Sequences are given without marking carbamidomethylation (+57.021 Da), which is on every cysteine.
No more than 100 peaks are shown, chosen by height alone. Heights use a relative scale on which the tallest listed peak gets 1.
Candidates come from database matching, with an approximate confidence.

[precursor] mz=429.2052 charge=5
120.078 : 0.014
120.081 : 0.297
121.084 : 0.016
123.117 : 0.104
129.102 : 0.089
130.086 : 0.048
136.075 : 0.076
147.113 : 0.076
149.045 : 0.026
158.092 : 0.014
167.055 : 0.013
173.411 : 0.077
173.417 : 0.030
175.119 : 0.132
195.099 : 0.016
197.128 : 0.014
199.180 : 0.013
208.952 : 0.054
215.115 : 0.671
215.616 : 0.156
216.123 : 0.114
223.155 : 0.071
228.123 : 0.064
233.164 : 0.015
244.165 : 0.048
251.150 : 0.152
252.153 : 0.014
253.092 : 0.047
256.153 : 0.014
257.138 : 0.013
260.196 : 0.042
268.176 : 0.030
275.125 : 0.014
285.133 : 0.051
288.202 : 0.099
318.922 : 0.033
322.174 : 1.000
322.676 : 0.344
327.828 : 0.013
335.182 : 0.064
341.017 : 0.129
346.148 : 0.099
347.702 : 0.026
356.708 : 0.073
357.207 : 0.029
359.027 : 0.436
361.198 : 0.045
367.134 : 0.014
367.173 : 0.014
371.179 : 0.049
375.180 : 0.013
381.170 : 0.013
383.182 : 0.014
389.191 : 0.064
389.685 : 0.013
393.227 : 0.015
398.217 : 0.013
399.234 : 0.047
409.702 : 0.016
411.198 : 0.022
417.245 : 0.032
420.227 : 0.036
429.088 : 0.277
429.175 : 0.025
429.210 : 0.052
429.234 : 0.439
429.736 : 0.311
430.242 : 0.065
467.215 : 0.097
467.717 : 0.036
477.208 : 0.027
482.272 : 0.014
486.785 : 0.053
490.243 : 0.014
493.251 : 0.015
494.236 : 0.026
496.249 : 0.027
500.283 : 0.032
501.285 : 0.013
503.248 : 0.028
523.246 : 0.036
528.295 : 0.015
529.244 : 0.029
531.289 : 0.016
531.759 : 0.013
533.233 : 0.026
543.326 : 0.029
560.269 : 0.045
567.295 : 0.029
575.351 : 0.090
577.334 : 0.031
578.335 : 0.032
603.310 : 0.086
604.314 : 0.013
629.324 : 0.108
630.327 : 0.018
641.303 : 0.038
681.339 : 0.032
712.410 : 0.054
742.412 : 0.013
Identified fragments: imm. F 120.081; b2 251.150; y7++ 467.215; y1-H2O 129.102; y1 147.113; a2 223.155; y1-NH3 130.086; b3-H2O 361.198; y2 260.196; b5 641.303; y7++ iso1 467.717; b9-NH3++ 523.246; y3 420.227; y5 681.339; y4 567.295; b8++ 503.248; b4-NH3 477.208; b4 494.236; y6++ 409.702; imm. F iso1 121.084; b2 iso1 252.153; b6-NH3++ 381.170; b6++ 389.685; b9++ 531.759
Matches: {"HLQDFHLNGFDHNFCLK": "almost certain"}
Modifications: only the fixed ones | Chemical formula: C97H136N28O26S | Theoretical neutral mass: 2140.9901 Da | Error: -0.2 ppm | Cleavages seen: 13 of 16 | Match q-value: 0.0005 | Taxon: Homo sapiens | Neutral mass: 2140.990 Da

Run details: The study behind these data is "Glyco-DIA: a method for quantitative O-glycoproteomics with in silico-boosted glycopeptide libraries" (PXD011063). The sample was prepared from Homo sapiens. Recorded for this sample: material: cells; extract: tryptic digest, VVA lectin enrichment (Tn glycopeptides). Enzymatic digestion was performed using trypsin. Instrument: Orbitrap Fusion (fragmentation by HCD).